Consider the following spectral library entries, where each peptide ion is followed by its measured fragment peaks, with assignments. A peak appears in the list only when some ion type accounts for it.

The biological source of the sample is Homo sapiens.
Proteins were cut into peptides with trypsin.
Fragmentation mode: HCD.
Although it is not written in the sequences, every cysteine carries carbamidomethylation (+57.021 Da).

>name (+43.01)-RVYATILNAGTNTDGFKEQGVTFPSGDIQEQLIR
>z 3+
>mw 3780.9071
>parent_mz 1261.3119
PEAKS
175.118, 0.125 y1+
200.114, 0.136 b1+
462.242, 0.085 b3+
533.279, 0.060 b4+
628.331, 0.071 y11++
719.416, 0.089 a6+
747.411, 0.226 b6+
860.498, 0.287 b7+
899.528, 0.179 y7+
974.542, 0.153 b8+
997.990, 0.063 b18++
998.495, 0.121 b18++ M+1
1014.543, 0.071 y8+
1045.578, 0.145 b9+
1071.573, 0.075 y9+
1158.598, 0.104 y10+
1255.658, 1.000 y11+
1402.729, 0.212 y12+
1403.723, 0.235 y12+ M+1
1503.777, 0.439 y13+
1516.726, 0.113 b14-NH3+
1533.755, 0.173 b14+
1659.866, 0.172 y15+
1737.828, 0.085 b16+
1787.900, 0.091 y16+
1916.938, 0.081 y17+
P(correct): 99%

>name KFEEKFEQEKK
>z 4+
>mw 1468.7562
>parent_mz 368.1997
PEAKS
120.082, 1.000 imm(F)
129.103, 0.685 y1-H2O+
130.087, 0.137 y1-NH3+
147.114, 0.168 y1+
249.125, 0.218 FE-CO internal
259.145, 0.087 b2-NH3+
275.210, 0.138 y2+
277.120, 0.169 FE internal
322.176, 0.094 y5-H2O++
323.172, 0.098 b5-NH3++
363.943, 0.415 p-NH3++++
364.193, 0.228 p-NH3++++ M+1
387.202, 0.115 b3-H2O+
388.192, 0.153 b3-NH3+
404.717, 0.151 y6++
447.897, 0.098 y10+++
448.231, 0.114 y10+++ M+1
515.283, 0.088 y4-NH3+
524.282, 0.119 y8-H2O++
533.283, 0.050 y8++
534.258, 0.083 b4+
588.808, 0.164 y9-H2O++
597.805, 0.113 y9++
661.355, 0.110 y5+
808.433, 0.048 y6+
P(correct): 99%